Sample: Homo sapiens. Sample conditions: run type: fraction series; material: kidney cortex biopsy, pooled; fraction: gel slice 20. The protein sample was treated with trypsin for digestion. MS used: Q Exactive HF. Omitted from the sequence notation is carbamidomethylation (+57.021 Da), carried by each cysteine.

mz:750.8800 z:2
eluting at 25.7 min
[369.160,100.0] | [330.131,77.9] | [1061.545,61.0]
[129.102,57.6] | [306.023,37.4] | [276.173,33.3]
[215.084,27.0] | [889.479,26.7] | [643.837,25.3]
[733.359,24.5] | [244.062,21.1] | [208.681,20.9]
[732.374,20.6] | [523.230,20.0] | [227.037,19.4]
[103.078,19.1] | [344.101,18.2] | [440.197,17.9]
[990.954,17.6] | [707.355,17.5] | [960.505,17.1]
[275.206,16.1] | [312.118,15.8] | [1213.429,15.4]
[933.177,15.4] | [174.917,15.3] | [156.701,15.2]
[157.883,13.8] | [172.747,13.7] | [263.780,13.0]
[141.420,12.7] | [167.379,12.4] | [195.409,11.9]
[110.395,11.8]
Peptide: [Delta:H(2)C(2)]-MGPGATAGGAEKSNVK
Match confidence: 0.40
Peak assignments: 129.10 [y1-H2O], 215.08 [b2], 369.16 [b4], 440.20 [b5], 523.23 [b6-H2O], 643.84 [y14^2+], 889.48 [y9], 960.51 [y10], 1061.55 [y11]